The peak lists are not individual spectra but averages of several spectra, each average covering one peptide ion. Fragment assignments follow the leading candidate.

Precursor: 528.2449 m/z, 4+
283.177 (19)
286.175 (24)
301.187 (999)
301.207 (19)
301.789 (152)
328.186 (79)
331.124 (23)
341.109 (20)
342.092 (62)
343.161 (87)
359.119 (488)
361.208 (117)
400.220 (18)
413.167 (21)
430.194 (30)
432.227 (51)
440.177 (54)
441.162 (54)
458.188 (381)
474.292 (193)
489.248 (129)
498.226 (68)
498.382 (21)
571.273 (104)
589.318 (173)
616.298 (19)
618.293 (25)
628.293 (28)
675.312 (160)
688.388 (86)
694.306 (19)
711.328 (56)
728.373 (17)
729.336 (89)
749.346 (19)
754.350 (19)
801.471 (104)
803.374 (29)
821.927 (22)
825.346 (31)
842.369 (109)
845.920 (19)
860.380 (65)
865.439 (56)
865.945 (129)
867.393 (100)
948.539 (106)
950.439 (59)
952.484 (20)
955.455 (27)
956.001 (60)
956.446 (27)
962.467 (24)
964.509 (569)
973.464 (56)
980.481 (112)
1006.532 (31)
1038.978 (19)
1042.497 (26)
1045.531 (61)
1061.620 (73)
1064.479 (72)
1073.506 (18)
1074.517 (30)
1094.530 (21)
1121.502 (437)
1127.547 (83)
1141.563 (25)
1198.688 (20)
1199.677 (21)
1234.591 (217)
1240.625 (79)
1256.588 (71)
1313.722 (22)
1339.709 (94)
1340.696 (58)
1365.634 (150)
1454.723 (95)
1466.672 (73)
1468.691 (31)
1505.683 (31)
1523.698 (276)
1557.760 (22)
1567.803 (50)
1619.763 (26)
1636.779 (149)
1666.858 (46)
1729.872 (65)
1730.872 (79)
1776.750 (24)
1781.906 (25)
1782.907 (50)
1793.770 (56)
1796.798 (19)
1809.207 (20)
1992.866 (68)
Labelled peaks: 283.177: y3-H2O | 301.187: y3 | 331.124: a3 | 341.109: b3-H2O | 342.092: b3-NH3 | 343.161: internal NEV | 359.119: b3 | 430.194: a4 | 432.227: y4 | 440.177: b4-H2O | 441.162: b4-NH3 | 458.188: b4 | 489.248: y5 | 571.273: b5 | 618.293: y6 | 628.293: b6 | 675.312: y7 | 711.328: b7-H2O | 729.336: b7 | 803.374: y8 | 950.439: y9 | 1064.479: y10 | 1121.502: y11 | 1234.591: y12
Best hit: DNEVLGTM(+15.99)IGNFQGEGMPGK, probability 0.99
Mods: oxidation on M8; Formula: C88H140N24O32S2; Calculated mass: 2108.9507 Da; Organism: Escherichia coli; Order taken from the database: D1-E3, P18-K20

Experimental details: Material from Escherichia coli was analysed. Ions fragmented via HCD.